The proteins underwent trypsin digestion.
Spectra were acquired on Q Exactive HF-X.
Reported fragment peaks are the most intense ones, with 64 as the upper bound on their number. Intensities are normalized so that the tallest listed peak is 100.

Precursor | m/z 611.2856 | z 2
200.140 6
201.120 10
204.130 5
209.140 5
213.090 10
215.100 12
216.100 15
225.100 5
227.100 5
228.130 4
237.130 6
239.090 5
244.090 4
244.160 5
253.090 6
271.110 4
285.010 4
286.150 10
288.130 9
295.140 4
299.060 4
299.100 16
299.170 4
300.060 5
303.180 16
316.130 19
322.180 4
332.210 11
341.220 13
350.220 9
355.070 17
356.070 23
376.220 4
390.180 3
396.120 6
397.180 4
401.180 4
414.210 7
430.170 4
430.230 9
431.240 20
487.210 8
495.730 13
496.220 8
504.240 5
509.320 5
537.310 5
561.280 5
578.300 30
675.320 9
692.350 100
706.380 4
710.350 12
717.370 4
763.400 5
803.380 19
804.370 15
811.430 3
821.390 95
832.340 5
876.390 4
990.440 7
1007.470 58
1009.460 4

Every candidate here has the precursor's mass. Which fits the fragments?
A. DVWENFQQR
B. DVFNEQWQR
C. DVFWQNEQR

A, peptide DVWENFQQR.

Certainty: almost certain
Peak annotations: 215.100 b2 | 286.150 y2-NH3 | 303.180 y2 | 316.130 int(WE) | 390.180 int(NFQ) | 401.180 b3 | 414.210 y3-NH3 | 430.170 int(WEN) | 431.240 y3 | 495.730 y7-NH3²⁺ | 504.240 y7²⁺ | 561.280 y4-NH3 | 578.300 y4 | 675.320 y5-NH3 | 692.350 y5 | 803.380 y6-H2O | 804.370 y6-NH3 | 821.390 y6 | 990.440 y7-NH3 | 1007.470 y7